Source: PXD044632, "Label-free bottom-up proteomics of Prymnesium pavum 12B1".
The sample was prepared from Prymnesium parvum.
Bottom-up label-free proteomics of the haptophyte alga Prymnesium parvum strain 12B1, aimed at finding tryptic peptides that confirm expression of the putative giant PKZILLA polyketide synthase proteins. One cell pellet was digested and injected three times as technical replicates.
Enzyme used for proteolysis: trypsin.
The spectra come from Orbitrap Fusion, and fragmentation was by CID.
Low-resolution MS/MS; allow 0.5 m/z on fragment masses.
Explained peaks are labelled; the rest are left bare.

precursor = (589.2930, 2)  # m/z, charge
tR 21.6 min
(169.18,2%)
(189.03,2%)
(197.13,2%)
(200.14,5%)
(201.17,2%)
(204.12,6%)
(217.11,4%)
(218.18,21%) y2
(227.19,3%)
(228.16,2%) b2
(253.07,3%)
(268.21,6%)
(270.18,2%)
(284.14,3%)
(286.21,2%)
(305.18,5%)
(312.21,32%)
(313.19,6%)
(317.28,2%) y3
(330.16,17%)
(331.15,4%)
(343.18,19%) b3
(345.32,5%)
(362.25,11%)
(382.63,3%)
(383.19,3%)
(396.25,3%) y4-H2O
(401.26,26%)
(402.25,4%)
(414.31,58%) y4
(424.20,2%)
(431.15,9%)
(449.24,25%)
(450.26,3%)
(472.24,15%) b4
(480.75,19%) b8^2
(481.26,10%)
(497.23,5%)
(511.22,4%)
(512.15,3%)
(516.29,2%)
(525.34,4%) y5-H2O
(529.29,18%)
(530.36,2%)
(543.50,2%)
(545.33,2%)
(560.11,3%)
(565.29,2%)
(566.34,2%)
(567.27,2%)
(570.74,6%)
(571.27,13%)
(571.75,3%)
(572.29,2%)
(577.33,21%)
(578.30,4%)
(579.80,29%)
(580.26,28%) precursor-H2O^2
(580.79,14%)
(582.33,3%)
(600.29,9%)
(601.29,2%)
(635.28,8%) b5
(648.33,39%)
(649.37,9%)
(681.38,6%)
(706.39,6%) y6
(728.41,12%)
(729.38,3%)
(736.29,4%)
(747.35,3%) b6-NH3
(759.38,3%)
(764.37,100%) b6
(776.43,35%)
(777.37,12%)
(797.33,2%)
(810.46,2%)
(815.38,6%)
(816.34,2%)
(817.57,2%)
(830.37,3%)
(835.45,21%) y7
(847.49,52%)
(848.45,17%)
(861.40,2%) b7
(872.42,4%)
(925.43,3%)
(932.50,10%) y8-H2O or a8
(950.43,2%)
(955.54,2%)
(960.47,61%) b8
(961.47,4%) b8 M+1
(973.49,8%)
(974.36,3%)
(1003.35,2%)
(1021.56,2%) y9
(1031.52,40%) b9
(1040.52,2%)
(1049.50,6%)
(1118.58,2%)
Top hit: RADEYEPVAK
Confidence in the match: high, 99%
Molecular formula: C51H80N14O18; Calculated mass: 1176.5775 Da; Error: -5.1 ppm; Explained intensity: 42%; Neutral mass: 1176.571 Da; Order not fixed by the main ion series: none